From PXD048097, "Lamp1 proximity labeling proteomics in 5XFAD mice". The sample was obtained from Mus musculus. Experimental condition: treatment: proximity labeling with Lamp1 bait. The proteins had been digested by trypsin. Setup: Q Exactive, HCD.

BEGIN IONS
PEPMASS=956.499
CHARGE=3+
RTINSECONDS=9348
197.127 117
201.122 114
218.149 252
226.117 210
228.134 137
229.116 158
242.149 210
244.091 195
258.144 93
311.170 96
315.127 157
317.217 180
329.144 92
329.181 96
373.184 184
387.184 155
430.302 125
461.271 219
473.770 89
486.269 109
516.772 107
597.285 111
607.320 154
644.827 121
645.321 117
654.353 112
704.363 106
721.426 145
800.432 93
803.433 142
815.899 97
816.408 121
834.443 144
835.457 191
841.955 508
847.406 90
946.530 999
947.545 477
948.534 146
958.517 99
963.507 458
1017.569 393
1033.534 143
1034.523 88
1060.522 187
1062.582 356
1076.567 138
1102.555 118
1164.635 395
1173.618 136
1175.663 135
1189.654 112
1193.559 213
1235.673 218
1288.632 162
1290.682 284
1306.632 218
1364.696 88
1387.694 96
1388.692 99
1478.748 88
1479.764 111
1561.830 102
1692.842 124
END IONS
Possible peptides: {"LQVEHPVTEC[Carbamidomethyl]ITGLDLVQEM[Dioxidation]ILVAK": "85%"}
PTMs: carbamidomethylation on C10 and dioxidation on M20; Elemental formula: C125H211N31O41S2; Calculated monoisotopic mass: 2866.4820 Da; Bond coverage: 15 of 24; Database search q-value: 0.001; Neutral mass: 2866.475 Da; Residues the ladder does not order: L1-Q2, V3-H5, T8-E9, T12-L14, E19-I21, A24-K25
Assignments: y8 (963.507), y9 (1062.582), y11 (1290.682), y2 (218.149), b11 (1306.632), b10 (1193.559), b2 (242.149), y7 (835.457), y3 (317.217), b11-H2O (1288.632), internal-TGLD (387.184), b5 (607.320), b9 (1033.534), b7 (803.433), y10 (1175.663), y4 (430.302), b15 (1692.842), b11-H2O^2 (644.827), b11-NH3^2 (645.321), y2-NH3 (201.122), b10^2 (597.285), b6 (704.363), y14 (1561.830)